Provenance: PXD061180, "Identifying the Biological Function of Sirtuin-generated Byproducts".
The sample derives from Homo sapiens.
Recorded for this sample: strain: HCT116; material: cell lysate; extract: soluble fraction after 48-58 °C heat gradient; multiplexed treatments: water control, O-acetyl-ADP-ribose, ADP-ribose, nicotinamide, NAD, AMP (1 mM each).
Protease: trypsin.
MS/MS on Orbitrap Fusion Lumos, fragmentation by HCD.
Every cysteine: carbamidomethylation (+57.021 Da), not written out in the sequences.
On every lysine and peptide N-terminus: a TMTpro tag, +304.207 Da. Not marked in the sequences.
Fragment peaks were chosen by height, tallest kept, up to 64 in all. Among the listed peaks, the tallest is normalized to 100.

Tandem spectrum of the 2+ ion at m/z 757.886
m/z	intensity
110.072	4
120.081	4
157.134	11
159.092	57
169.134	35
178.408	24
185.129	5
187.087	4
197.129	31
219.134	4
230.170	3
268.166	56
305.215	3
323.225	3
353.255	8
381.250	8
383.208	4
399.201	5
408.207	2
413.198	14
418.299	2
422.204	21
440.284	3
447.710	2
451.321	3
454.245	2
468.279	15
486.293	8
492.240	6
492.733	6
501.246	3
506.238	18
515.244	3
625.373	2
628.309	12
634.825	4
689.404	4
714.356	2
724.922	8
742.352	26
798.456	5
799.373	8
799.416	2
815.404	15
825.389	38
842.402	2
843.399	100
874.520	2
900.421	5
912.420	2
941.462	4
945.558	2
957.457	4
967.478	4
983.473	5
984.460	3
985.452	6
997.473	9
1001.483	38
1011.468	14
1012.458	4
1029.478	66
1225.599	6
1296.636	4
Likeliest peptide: YCNTWPVAIS
ID confidence: firm
Modifications: only the fixed ones; Molecular formula: C63[13C]7H104N14[15N]2O19S; Share of listed intensity explained: 73%; Protein match: Sorbitol dehydrogenase (SORD, Q00796); Position in protein: 300-309; Species: Homo sapiens; Observed mass: 1513.757 Da; Termini: one end was not made by the enzyme; Order taken from the database: P6-V7, I9-S10
Fragment assignments: y(2) +IS (219.134), y(5) +PVA (486.293), b(1) +Y (468.279), b(2) +C (628.309), b(3) +N (742.352), b(4) +T (843.399), b(5) +W (1029.478), b(7) +PV (1225.599), b(8) +A (1296.636), b(4)-H2O (825.389), b(5)-H2O (1011.468), b(5)-NH3 (1012.458), a(1) (440.284), a(3) (714.356), a(4) (815.404), a(5) (1001.483), int. AI-CO (157.134), int. PV-CO (169.134), int. AI (185.129), int. PV (197.129), int. PVA (268.166), int. PVAI (381.250), int. WPV (383.208), int. WPVA (454.245), immonium W (159.092), intact tag (305.215)